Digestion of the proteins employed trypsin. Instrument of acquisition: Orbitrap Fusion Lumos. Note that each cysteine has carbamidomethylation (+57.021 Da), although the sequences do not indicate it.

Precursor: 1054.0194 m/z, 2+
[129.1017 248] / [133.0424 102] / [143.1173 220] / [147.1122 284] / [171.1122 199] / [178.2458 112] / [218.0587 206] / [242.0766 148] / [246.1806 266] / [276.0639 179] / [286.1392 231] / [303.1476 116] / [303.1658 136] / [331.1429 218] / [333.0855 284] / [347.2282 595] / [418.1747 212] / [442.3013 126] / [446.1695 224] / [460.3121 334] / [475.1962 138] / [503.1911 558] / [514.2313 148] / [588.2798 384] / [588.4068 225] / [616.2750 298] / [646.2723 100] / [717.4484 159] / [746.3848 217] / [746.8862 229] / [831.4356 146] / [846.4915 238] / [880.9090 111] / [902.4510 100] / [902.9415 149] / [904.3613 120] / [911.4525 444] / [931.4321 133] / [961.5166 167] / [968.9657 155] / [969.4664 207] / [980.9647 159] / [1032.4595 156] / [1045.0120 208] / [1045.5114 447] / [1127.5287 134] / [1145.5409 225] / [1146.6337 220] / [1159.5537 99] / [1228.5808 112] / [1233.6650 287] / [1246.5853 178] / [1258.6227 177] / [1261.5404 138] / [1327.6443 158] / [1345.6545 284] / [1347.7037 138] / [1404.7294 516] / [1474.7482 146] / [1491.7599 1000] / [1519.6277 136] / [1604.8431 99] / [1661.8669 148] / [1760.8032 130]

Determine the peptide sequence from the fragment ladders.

A precursor at m/z 1054.0194 with charge 2+ means a neutral mass of 2106.024 Da.

Series: y; read from: C-terminus; start: water plus a proton (19.018):
y1 147.1122: +128.0944 = K
y2 246.1806: +99.0684 = V
y3 347.2282: +101.0476 = T
y4 460.3121: +113.0839 = L/I
y5 588.4068: +128.0947 = K
y6 717.4484: +129.0416 = E
y7 846.4915: +129.0431 = E
y8 961.5166: +115.0251 = D
y10 1146.6337: +185.1171 = possibly G + K (order not shown)
y11 1233.6650: +87.0313 = S
y12 1347.7037: +114.0387 = N
y13 1404.7294: +57.0257 = G
y14 1491.7599: +87.0305 = S
y15 1604.8431: +113.0832 = L/I
y16 1661.8669: +57.0238 = G
From the end of the y ladder to the whole peptide (MH+): 445.16 = a stretch that the mass alone does not identify

b ions, from the N-terminus, starting at a proton (1.007):
b2 171.1122: +170.1049 = possibly A + V, or G + L/I (order not shown)
b3 286.1392: +115.0270 = D
b4 446.1695: +160.0303 = C(+57.02)
b5 503.1911: +57.0216 = G
b6 616.2750: +113.0839 = L/I
b 1261.5404: +645.2654 = a stretch that the mass alone does not identify
b 1519.6277: +258.0873 = a gap consistent with E + E
b 1760.8032: +241.1755 = possibly K + L/I (order not shown)
Last b ion to MH+ minus water: 328.22 = a stretch that the mass alone does not identify

Combined: {170.1049}DCGLSGNS{185.1171}DEEKLTVK. These steps give only the mass of each gap. L = Leu or Ile.

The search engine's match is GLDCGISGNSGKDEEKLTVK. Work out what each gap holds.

170.1049: GL, 170.106 by calculation
185.1171: GK, 185.116 by calculation
Whole peptide: calculated 2106.026 Da, measured 2106.024.

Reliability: confident
Peaks accounted for:
y1-H2O 129.1017
imm. C(cam) 133.0424
a2 143.1173
y1 147.1122
b2 171.1122
internal CG 218.0587
y2 246.1806
internal DC 276.0639
b3 286.1392
internal CGI 331.1429
internal DCG 333.0855
y3 347.2282
a4 418.1747
y4-H2O 442.3013
b4 446.1695
y4 460.3121
a5 475.1962
b5 503.1911
a6 588.2798
y5 588.4068
b6 616.2750
y6 717.4484
y14++ 746.3848
y14++ M+1 746.8862
y16++ 831.4356
y7 846.4915
b17++ 880.9090
y17-H2O++ 902.4510
y17-NH3++ 902.9415
y17++ 911.4525
b18++ 931.4321
y8 961.5166
y18++ 968.9657
y18++ M+1 969.4664
b19++ 980.9647
prec-H2O++ 1045.0120
prec-NH3++ 1045.5114
y10 1146.6337
y11 1233.6650
b13 1261.5404
y12 1347.7037
y13 1404.7294
y14 1491.7599
b15 1519.6277
y15 1604.8431
y16 1661.8669
b17 1760.8032